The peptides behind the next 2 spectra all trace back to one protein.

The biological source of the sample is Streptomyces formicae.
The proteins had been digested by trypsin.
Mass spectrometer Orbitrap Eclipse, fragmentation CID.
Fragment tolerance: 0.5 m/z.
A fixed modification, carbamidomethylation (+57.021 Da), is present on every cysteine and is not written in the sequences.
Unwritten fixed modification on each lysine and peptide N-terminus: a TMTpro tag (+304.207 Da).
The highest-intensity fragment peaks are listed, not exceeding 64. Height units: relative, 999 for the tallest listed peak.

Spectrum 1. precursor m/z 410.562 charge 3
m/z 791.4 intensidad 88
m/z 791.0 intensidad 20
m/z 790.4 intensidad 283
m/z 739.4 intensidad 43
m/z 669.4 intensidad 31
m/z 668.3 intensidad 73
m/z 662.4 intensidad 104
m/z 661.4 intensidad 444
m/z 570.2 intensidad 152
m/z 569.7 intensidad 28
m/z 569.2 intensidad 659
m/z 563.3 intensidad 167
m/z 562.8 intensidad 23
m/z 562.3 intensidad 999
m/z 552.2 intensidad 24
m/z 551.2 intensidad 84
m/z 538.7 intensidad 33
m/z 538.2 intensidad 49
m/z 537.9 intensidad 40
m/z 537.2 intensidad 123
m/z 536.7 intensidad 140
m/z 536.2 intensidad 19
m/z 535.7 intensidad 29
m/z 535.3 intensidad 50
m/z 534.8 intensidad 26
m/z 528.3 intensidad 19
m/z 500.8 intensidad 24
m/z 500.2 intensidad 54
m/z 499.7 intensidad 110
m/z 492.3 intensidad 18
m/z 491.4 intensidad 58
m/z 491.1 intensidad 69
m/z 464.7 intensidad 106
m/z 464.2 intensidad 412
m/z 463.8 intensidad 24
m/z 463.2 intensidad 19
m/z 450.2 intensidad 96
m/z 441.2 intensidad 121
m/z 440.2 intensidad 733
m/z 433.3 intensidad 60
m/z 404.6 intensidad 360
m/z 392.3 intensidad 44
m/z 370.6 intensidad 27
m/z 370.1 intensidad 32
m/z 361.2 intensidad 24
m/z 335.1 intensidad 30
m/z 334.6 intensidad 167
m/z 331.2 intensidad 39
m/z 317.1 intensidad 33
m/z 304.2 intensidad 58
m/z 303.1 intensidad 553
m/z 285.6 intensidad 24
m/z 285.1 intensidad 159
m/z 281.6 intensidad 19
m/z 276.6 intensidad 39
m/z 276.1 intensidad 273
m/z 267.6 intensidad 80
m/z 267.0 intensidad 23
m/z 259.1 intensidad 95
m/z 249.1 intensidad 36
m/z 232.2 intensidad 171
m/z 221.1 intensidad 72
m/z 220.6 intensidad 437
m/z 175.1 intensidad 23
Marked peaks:
y1 175.1
y2 232.2
y3 303.1
y4 440.2
y4^2+ 220.6
y5 569.2
y6 668.3
y6^2+ 334.6
y7 739.4
b2 562.3
b3 661.4
b4 790.4
b5^2+ 464.2
b6^2+ 499.7
y5-H2O 551.2
y5-H2O^2+ 276.1
y5^2+ or y3-H2O 285.1
parent-H2O^3+ 404.6
y4 isotope 441.2
y5-H2O isotope 552.2
b3 isotope 662.4
y6 isotope 669.4
ID: WAVEHAGR
Certainty: 99%
Lower-ranked matches: nothing close

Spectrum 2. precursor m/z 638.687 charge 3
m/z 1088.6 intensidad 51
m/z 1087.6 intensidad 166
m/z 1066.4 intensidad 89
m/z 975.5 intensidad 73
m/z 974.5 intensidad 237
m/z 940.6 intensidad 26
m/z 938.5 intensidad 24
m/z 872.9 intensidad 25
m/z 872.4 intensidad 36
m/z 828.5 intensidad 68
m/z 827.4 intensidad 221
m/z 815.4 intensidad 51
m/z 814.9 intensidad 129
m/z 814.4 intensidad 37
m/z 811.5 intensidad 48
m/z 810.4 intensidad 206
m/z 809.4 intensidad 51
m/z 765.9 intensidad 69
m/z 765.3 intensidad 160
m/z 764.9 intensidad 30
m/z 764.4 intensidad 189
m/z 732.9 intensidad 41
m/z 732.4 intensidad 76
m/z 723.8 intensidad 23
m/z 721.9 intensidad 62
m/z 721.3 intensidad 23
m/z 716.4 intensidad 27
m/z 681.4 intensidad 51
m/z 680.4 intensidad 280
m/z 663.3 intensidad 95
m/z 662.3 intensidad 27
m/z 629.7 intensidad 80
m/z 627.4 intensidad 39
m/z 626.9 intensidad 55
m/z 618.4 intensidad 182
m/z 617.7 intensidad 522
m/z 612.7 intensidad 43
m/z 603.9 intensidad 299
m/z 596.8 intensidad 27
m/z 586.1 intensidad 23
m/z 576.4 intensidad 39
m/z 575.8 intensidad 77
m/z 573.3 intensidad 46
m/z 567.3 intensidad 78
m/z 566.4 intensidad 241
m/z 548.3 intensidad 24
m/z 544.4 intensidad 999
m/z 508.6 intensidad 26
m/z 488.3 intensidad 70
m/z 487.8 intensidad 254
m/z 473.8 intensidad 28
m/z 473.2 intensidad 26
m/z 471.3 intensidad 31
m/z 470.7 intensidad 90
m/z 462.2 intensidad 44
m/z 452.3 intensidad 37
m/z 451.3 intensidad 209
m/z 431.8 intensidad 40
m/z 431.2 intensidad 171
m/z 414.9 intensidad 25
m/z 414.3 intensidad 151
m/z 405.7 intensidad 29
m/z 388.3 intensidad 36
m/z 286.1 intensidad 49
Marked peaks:
y1 451.3
y2 566.4
y3 680.4
y4 827.4
y4^2+ 414.3
y5 940.6
y5^2+ 470.7
y7^2+ 575.8
b4 764.4
b5^2+ 431.2
b6 974.5
b6^2+ 487.8
b7 1087.6
b7^2+ 544.4
b8^2+ 617.7
y3-NH3 663.3
y4-NH3 810.4
y1 isotope 452.3
y2 isotope 567.3
y3 isotope 681.4
y4-NH3 isotope 811.5
y4 isotope 828.5
b6 isotope 975.5
b7 isotope 1088.6
ID: ENTDPLLFNDK
Certainty: 99%
Lower-ranked matches: nothing close

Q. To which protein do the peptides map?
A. Esterase/lipase/thioesterase (KY5_6711c, A0A291QJ27).

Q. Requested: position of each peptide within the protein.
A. WAVEHAGR (136-143), ENTDPLLFNDK (199-209).

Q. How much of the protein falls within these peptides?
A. The sequence coverage is 19 of 316 residues, equal to 6%.